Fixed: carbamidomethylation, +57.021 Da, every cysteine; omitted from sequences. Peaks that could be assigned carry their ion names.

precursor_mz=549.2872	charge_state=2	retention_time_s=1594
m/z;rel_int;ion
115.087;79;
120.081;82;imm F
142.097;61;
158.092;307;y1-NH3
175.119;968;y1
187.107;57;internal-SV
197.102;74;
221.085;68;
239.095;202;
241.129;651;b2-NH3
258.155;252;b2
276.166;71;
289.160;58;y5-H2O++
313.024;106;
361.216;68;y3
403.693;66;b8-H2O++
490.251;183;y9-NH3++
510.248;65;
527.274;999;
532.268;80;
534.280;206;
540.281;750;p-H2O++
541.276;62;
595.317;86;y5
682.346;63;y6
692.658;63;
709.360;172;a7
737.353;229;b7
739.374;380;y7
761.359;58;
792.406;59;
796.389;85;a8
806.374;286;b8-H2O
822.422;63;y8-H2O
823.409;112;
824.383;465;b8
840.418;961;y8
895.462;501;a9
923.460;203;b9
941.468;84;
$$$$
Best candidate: TRTGSSFSVR (confident, 99%)
Modified residues: none | Molecular formula: C45H76N16O16 | Calculated mass: 1096.5625 Da | Share of listed intensity explained: 74% | Cleavages seen: 7 of 9 | From protein: Acyl-coenzyme A thioesterase 8 (ACOT8, O14734) | Residues: 101-110 | Species: Homo sapiens | Observed mass: 1096.560 Da

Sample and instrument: Taxonomy: Homo sapiens. Enzyme used for proteolysis: trypsin. Fragmentation method: HCD.